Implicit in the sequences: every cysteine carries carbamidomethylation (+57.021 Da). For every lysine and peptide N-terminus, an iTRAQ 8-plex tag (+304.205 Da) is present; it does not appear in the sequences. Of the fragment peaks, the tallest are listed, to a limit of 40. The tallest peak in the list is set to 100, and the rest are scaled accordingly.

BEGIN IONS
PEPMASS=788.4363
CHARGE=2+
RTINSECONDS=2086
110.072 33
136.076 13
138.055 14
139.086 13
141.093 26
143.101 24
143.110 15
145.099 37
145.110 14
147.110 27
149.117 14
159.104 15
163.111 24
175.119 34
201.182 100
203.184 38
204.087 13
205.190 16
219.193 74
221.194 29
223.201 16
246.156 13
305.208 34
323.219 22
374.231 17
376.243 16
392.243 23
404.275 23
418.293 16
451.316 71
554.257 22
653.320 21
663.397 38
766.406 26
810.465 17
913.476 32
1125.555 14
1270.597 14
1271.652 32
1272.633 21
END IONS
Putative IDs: {"STCIFPDK": "98%"}
Chemical formula: C56[13C]14H114N16[15N]2O20S; Intensity explained: 23%; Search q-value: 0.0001; Measured neutral mass: 1574.858 Da; Stretches of unproven order: T2-C3, P6-D7
Identified fragments:
451.316,y1
663.397,y3
913.476,b5
766.406,b4
392.243,b1
653.320,b3
810.465,y4
1125.555,b7

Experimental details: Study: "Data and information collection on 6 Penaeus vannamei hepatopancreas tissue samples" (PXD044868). Organism of origin: Penaeus vannamei. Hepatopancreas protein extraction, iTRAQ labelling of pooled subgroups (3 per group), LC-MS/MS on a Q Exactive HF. The sample: material: hepatopancreas; treatment: white spot syndrome virus infection; time: 12 h post infection. Protease used: trypsin. Data acquired on Q Exactive HF.